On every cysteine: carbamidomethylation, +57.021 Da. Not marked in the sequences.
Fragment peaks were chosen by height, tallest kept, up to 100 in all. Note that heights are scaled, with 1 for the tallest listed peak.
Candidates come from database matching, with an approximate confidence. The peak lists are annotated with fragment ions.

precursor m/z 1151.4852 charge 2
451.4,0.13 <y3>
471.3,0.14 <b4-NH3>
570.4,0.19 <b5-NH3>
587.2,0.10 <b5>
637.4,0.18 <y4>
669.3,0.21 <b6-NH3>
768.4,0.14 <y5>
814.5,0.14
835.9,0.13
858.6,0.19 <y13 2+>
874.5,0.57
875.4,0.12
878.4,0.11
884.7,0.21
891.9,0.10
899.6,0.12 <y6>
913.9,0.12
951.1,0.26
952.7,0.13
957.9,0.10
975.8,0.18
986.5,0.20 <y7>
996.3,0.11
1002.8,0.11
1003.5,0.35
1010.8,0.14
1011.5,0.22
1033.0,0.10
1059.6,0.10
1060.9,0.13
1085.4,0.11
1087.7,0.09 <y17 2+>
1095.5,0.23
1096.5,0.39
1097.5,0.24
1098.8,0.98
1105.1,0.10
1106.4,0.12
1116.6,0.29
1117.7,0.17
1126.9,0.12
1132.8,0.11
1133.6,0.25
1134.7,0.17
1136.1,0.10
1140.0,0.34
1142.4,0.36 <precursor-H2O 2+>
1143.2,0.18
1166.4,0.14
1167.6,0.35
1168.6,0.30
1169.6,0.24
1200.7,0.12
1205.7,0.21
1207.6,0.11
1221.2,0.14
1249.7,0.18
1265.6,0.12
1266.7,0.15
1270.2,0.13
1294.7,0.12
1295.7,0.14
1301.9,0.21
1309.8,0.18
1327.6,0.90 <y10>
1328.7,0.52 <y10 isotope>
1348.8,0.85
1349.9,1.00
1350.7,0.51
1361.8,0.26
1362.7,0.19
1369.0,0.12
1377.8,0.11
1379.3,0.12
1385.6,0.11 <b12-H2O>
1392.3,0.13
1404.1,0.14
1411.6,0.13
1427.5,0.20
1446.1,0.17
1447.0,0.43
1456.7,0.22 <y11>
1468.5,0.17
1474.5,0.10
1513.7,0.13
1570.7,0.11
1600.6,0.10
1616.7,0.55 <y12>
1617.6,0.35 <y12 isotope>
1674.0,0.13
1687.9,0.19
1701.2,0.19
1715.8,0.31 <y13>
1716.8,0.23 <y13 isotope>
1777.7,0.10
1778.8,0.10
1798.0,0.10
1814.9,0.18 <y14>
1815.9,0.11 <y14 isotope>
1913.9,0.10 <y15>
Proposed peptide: QEMVVVCEPEDSMMWFER (prob. 99%)
Chemical formula: C98H148N24O32S4
Monoisotopic mass: 2300.9574 Da
Precursor mass error: -0.7 ppm
Backbone bonds with an ion: 12 of 17
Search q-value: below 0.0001

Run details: Biological source: Eubacterium limosum. The study asks which enzymes let the human gut acetogen Eubacterium limosum demethylate proline betaine to N-methyl proline. Cells grown on defined medium with proline betaine were profiled by proteomics, and the proteomes were compared with lactate-grown cells to find the proline betaine:tetrahydrofolate methyltransferase system. Recorded for this sample: strain: ATCC 8486; material: cells; medium: defined medium with 50 mM proline betaine; treatment: growth substrate proline betaine. enzyme=trypsin. The peptides were measured on Orbitrap Fusion. Fragment m/z values are accurate only to about 0.5.